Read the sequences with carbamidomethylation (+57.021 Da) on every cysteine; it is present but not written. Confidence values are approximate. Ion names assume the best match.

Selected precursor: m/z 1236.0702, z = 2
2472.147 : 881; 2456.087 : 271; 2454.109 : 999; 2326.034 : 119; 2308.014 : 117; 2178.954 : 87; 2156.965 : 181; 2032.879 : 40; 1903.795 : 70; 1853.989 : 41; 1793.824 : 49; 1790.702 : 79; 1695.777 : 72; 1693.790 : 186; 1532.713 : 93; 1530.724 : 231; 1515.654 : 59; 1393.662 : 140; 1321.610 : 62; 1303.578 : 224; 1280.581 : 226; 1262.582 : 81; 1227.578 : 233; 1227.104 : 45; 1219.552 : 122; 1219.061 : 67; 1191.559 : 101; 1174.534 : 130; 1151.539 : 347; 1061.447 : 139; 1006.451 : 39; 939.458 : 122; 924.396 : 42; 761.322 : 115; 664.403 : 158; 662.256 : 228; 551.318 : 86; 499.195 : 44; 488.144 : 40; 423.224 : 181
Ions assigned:
423.224 y3 +FEK
551.318 y4 +K
664.403 y5 +L
939.458 y7 +CD
1151.539 y9 +PD
1280.581 y10 +E
1393.662 y11 +I
1530.724 y12 +H
1693.790 y13 +Y
1191.559 b9
1262.582 y10-H2O
2326.034 y18-NH3
499.195 b4-NH3
662.256 b5-NH3
761.322 b6-NH3
924.396 b7-NH3
1061.447 b8-NH3
1174.534 b9-NH3
1303.578 b10-NH3
1515.654 b12-NH3
1790.702 b14-NH3
1903.795 b15-NH3
2178.954 b17-NH3
2308.014 b18-NH3
488.144 PDCD internal
Best hit: QWSNYVYHIEPDCDLKFEK
Conf.: 99%
Mods: only the fixed ones
Chemical formula: C113H159N27O34S
Calculated mass: 2470.1263 Da
Precursor mass error: -0.2 ppm
Backbone bonds with an ion: 9 of 18
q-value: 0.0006
Protein match: Uncharacterized protein (NEMVEDRAFT_v1g243529, A7S8B2)
Location: 188-206
Organism: Nematostella vectensis
Order not shown by the fragments: Q1-V6, P11-D12, C13-D14, F17-K19

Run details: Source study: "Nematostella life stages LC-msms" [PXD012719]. The material is from Nematostella vectensis. Protease for the digest: trypsin. The instrument used was Q Exactive. The software merged each recognised isotope cluster into one peak at charge 1.